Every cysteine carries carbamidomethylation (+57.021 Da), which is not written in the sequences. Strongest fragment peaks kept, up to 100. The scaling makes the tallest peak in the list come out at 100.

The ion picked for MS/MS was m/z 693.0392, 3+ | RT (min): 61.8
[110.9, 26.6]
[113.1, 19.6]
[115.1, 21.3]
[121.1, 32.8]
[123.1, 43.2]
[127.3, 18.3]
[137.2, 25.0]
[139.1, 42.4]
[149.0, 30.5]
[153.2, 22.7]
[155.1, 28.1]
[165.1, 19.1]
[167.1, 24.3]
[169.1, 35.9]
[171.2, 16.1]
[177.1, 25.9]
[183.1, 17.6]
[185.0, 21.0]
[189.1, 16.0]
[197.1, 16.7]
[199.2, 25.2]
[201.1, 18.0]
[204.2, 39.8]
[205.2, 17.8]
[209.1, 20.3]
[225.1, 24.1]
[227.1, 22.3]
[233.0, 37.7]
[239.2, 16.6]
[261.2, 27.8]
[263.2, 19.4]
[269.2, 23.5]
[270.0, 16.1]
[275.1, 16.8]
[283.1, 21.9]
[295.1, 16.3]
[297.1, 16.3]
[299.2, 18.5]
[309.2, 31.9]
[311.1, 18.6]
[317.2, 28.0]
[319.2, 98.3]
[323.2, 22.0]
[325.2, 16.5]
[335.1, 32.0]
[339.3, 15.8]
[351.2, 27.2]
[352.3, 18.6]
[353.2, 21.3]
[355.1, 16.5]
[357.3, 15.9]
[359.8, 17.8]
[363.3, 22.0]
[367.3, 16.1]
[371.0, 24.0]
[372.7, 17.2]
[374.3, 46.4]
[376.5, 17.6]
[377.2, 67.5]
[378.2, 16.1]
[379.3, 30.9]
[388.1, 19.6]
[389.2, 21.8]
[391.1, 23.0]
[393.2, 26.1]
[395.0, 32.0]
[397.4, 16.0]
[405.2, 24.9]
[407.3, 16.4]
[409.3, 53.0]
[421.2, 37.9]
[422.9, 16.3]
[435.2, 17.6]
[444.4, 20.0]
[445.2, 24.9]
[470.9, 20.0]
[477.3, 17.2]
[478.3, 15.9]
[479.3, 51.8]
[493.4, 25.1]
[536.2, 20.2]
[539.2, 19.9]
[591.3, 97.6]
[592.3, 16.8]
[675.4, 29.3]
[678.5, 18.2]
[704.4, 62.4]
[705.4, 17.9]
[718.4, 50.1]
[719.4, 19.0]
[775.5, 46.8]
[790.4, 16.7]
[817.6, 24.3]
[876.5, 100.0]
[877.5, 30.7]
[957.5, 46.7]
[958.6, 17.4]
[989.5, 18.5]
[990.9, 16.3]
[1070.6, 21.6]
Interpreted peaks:
y2	204.2
y3	317.2
y6	591.3
y7	704.4
y8	775.5
y9	876.5
y10	989.5
b2	261.2
b6	718.4
y3-H2O	299.2
y4-NH3 or b3-NH3	357.3
y4 or b3	374.3
y6 isotope	592.3
y7 isotope	705.4
b6 isotope	719.4
y9 isotope	877.5
Proposed peptide: M[Oxidation]ILSQEVASLITALGCGIGK
Conf.: near certain
Calculated mass: 2076.0959 Da
Explained intensity: 23%
Backbone bonds with an ion: 9 of 19
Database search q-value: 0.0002
Order taken from the database: M1-I2, L3-E6, V7-L10, G15-G17, G19-K20

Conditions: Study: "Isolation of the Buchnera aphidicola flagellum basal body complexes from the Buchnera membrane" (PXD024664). The origin of the sample is Buchnera aphidicola str. APS (Acyrthosiphon pisum). Buchnera cells isolated from pea aphids, lysed (lysozyme, EDTA, Triton, DNase), pH 10, 5000g spins, 30,000g pellet in TET buffer; SDS-PAGE bands excised; C18 nanoLC-MS/MS on Orbitrap Fusion, HCD; SEQUEST/Proteome Discoverer. Experimental condition: strain: APS (symbiont of Acyrthosiphon pisum); material: Buchnera cells isolated from pea aphids; host: Acyrthosiphon pisum line LSR1, 4th instar. Enzyme used for proteolysis: trypsin. The mass spectrometer used for acquisition was Orbitrap Fusion. MS2 resolution: low (0.5 m/z tolerance).